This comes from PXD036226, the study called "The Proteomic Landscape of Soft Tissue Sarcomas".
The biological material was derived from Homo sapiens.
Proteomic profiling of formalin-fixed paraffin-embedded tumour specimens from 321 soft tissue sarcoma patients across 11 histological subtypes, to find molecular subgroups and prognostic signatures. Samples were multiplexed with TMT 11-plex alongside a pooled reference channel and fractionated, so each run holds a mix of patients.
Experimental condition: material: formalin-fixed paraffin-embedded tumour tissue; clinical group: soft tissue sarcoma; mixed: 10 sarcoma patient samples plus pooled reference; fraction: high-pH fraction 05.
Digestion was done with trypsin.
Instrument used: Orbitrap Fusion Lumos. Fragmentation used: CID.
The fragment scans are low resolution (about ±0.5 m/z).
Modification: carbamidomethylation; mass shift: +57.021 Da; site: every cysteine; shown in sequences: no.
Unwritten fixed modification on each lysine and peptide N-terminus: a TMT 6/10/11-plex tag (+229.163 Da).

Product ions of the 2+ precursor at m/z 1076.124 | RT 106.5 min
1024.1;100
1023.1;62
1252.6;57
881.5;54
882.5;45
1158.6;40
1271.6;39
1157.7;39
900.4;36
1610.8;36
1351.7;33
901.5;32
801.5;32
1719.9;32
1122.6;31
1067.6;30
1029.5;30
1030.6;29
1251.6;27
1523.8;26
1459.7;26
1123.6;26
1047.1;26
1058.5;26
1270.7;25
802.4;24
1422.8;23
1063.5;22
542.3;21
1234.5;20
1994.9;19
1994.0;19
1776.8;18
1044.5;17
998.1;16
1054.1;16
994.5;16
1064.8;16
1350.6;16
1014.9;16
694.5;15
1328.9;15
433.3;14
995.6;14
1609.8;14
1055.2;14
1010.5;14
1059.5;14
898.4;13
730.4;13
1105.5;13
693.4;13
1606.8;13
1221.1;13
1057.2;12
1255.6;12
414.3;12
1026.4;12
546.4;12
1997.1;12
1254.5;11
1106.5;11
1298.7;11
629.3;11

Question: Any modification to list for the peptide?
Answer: No, none.

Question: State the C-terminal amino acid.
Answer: Lysine, K.

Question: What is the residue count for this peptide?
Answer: It has 16 residues.

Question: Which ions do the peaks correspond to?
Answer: 414.3 (b2) | 433.3 (y2) | 542.3 (b3) | 546.4 (y3) | 629.3 (b4) | 693.4 (y4) | 730.4 (b5) | 801.5 (b6) | 881.5 (y6) | 900.4 (b7) | 994.5 (y7) | 1029.5 (b8) | 1105.5 (y8-NH3) | 1106.5 (y8-NH3+i) | 1122.6 (y8) | 1123.6 (y8+i) | 1157.7 (b9) | 1251.6 (y9) | 1252.6 (b10-H2O) | 1270.7 (b10) | 1350.6 (y10) | 1609.8 (y13)

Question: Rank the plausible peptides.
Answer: ALQSTAVEQIGMFLGK
Certainty: almost certain, 99%

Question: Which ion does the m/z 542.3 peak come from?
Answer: The m/z 542.3 peak is b3, meaning the first 3 residues (ALQ), charge 1+.

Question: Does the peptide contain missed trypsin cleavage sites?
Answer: Zero.